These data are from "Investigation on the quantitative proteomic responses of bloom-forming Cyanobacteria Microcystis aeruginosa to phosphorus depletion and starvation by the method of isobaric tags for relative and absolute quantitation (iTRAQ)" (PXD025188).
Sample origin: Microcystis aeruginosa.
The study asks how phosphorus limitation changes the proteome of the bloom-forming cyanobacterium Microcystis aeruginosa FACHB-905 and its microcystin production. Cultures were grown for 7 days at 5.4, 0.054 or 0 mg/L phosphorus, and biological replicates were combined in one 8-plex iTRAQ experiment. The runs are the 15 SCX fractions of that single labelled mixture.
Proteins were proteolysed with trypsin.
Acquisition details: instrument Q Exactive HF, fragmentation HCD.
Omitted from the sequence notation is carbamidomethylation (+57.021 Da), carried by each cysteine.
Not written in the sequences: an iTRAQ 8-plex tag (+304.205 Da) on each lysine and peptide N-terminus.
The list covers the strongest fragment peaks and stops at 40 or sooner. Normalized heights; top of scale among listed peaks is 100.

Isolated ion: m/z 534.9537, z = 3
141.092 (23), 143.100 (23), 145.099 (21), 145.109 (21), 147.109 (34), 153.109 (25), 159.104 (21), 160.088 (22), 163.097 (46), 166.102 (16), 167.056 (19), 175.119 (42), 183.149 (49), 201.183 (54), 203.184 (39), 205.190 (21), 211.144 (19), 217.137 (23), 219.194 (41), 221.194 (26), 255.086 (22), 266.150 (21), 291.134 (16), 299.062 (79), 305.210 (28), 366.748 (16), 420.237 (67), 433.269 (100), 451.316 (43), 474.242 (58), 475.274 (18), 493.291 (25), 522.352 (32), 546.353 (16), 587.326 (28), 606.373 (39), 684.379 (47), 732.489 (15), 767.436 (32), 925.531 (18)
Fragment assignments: y1+ +R = 175.119, y4+ +NNA = 474.242, y5+ +L = 587.326, y6+ +P = 684.379, b1+ +Q = 433.269, b2+ +L = 546.353, cleaved tag = 305.210
Likeliest peptide: QLGSDNPLNNAR
Estimated confidence: high
Modifications: only the fixed ones; Error: -2.2 ppm; Protein: Small ribosomal subunit protein uS5 (rpsE, B0JHY7); Species: Microcystis aeruginosa; Observed mass: 1601.839 Da; Stretches of unproven order: G3-N6, N9-A11